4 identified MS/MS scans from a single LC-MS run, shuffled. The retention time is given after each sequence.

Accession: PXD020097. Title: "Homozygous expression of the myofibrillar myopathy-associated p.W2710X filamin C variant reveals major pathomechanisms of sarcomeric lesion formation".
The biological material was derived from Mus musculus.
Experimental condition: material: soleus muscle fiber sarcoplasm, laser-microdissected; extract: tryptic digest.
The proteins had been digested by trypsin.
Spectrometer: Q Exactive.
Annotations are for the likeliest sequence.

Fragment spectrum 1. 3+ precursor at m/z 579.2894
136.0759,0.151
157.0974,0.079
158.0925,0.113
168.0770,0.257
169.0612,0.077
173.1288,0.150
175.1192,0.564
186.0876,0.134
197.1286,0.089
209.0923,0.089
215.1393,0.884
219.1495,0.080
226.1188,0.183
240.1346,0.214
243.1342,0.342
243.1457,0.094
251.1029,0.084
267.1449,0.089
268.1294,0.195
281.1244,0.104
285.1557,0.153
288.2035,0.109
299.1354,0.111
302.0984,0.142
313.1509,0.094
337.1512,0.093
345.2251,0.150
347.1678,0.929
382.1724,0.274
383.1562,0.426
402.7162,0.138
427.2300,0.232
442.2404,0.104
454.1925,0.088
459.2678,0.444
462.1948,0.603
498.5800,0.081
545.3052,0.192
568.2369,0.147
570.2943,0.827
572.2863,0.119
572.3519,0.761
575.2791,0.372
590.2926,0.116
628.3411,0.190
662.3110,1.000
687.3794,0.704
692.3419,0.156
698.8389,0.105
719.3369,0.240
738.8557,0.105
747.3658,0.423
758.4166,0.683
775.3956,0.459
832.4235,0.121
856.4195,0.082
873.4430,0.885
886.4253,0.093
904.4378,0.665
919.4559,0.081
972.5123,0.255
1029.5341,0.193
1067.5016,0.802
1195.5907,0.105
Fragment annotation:
ion	m/z
y1	175.1192
y3	347.1678
y4	462.1948
y5	575.2791
y6	662.3110
y7	775.3956
y8	904.4378
y9	1067.5016
y10	1195.5907
y12 2+	698.8389
y13 2+	747.3658
y13 3+	498.5800
b2	243.1342
b7	832.4235
y1-NH3	158.0925
y8-H2O	886.4253
y13-NH3 2+	738.8557
b10-H2O 2+	572.2863
a2	215.1393
int NK	243.1457
int PSN-H2O	281.1244
int PSN	299.1354
int PSNK	427.2300
int PSNKY	590.2926
int PSNKYE	719.3369
imm Y	136.0759
Top hit: LEPSNKYEISIDGDR - 99%
Probable co-eluting peptide: QGVDADINGLR, 2+, precursor 579.30. Ions: b2 186.0876, b3 285.1557, y2 288.2035, y3 345.2251, y4 459.2678, y5 572.3519, y6 687.3794, y7 758.4166, y8 873.4430, y9 972.5123, y10 1029.5341
Elution time: 46.5 minutes

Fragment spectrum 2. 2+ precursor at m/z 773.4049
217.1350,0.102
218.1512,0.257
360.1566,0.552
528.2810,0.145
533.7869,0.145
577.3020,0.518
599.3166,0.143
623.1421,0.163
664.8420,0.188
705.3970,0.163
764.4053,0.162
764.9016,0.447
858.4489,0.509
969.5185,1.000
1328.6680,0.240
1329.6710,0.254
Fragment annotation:
ion	m/z
y2	218.1512
y5	577.3020
y6	705.3970
b4	528.2810
b5	599.3166
b8	969.5185
b9 2+	533.7869
b11	1328.6680
b11 2+	664.8420
prec-H2O 2+	764.4053
prec-NH3 2+	764.9016
int PFD	360.1566
b11 isotope	1329.6710
Top hit: ERIEAQNKPFDAK - 99%
Elution time: 24.4 minutes

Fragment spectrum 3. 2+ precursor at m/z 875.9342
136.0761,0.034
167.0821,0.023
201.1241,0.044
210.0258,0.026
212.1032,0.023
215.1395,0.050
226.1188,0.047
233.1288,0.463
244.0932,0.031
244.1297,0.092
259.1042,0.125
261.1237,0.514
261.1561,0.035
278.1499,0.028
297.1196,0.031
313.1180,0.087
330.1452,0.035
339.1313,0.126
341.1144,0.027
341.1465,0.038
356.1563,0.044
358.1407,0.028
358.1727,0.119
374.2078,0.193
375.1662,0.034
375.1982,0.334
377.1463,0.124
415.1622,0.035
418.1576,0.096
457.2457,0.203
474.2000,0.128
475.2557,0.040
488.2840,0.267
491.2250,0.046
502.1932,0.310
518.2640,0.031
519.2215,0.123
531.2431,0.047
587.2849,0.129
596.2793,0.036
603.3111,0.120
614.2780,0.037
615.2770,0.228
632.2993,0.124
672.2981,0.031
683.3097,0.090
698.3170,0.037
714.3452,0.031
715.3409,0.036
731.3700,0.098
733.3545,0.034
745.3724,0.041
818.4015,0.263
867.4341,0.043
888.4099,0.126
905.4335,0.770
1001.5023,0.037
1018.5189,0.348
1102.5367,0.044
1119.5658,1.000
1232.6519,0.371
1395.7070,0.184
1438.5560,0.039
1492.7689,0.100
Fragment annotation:
ion	m/z
y2	261.1561
y3	375.1982
y4	488.2840
y5	603.3111
y6	731.3700
y7	818.4015
y8	905.4335
y9	1018.5189
y10	1119.5658
y11	1232.6519
y12	1395.7070
y13	1492.7689
b3	259.1042
b4	356.1563
b5	519.2215
b6	632.2993
b7	733.3545
y2-NH3	244.1297
y3-NH3	358.1727
y6-NH3	714.3452
y8-NH3	888.4099
y10-NH3	1102.5367
b4-NH3	339.1313
b5-NH3	502.1932
b6-NH3	615.2770
b7-H2O	715.3409
a5	491.2250
int LS	201.1241
int NP	212.1032
int IT	215.1395
int PY-CO	233.1288
int QD	244.0932
int PY	261.1237
int PYI	374.2078
int NPY	375.1662
int SSQD	418.1576
int PYIT	475.2557
imm Y	136.0761
Top hit: SGNPYITLSSQDINNK - 99%
Elution time: 54.8 minutes

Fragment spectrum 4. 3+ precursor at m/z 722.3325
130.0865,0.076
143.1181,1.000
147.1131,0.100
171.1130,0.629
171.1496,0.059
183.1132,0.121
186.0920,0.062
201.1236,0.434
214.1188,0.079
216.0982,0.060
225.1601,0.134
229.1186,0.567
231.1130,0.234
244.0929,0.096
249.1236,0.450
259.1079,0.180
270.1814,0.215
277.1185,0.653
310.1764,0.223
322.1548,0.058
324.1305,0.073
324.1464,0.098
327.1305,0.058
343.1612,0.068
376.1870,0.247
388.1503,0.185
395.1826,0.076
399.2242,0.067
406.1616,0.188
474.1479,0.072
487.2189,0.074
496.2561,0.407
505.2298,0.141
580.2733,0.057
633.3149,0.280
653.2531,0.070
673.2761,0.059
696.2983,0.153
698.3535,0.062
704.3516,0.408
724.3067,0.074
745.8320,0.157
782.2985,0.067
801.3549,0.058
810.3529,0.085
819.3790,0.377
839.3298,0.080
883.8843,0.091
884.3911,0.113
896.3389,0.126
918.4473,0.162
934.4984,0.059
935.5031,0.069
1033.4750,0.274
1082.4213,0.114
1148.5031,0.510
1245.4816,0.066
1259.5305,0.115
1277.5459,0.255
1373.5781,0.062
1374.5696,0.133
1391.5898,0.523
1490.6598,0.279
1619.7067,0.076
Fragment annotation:
ion	m/z
y1	147.1131
y2	310.1764
y3	496.2561
y4	633.3149
y5	704.3516
y6	819.3790
y7	918.4473
y8	1033.4750
y9	1148.5031
y10	1277.5459
y11	1391.5898
y11 2+	696.2983
y12	1490.6598
y12 2+	745.8320
y13	1619.7067
y13 2+	810.3529
y14 2+	883.8843
b2	171.1130
b3	270.1814
b4	399.2242
y1-NH3	130.0865
y10-H2O	1259.5305
y11-H2O	1373.5781
y11-NH3	1374.5696
a2	143.1181
int VE-CO	201.1236
int VN	214.1188
int NE-CO	216.0982
int VE	229.1186
int NE	244.0929
int EF-CO	249.1236
int EF-H2O	259.1079
int EF	277.1185
int DAH	324.1305
int HW	324.1464
int EVN	343.1612
int VEF	376.1870
int EFE-H2O	388.1503
int AHW	395.1826
int EFE	406.1616
int NEDD	474.1479
int VEFE	505.2298
y14 2+ isotope	884.3911
Top hit: AVVEFEVNEDDVDAHWYK - 99%
Elution time: 70.2 minutes